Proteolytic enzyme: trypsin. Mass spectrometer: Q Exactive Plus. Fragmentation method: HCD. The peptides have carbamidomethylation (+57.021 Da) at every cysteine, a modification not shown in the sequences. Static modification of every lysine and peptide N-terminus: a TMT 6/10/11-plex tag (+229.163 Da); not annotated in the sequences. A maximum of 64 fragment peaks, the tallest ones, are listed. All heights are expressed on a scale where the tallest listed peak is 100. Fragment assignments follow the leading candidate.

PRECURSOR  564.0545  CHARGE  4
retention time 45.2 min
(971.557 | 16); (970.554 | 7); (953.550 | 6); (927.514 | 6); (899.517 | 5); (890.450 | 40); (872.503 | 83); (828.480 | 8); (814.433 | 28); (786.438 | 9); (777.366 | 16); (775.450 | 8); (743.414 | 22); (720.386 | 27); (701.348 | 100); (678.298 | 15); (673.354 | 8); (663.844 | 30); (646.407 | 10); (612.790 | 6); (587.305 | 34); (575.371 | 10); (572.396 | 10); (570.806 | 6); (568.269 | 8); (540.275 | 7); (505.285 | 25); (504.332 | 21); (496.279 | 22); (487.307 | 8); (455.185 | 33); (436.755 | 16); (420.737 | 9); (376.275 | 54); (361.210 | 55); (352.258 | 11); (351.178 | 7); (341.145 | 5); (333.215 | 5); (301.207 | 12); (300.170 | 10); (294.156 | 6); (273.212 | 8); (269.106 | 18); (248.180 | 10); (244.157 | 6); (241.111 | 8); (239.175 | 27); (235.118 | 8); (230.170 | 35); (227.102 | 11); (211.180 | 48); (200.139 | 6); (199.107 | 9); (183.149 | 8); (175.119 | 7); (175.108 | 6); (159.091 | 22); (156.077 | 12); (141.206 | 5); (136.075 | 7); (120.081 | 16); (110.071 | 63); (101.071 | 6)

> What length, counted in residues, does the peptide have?
15 amino acid residues.

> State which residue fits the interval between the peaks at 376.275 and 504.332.
Measured gap 128.057 versus residue mass 128.059: a match to glutamine (Q).

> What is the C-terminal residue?
Lysine (K)

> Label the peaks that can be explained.
101.071: immonium Q
110.071: immonium H
159.091: immonium W
199.107: internal PE-28
227.102: internal PE
230.170: whole tag
235.118: internal HP
241.111: internal MH-28
244.157: y2-17(2+)
269.106: internal MH
300.170: internal LW
333.215: a1
341.145: internal PEN
361.210: b1
376.275: y1
436.755: y6(2+)
455.185: internal WMH
487.307: y2-17
496.279: y7-18(2+)
504.332: y2
505.285: y7(2+)
568.269: internal LWMH
570.806: y8(2+)
575.371: y3
587.305: b3
646.407: y4
663.844: y9(2+)
673.354: a4
701.348: b4
720.386: y10(2+)
775.450: y5
786.438: a5
814.433: b5
872.503: y6
899.517: a6
927.514: b6

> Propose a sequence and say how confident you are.
MPENILWMHPEAAQK
Certainty: 99%

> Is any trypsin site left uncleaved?
Zero.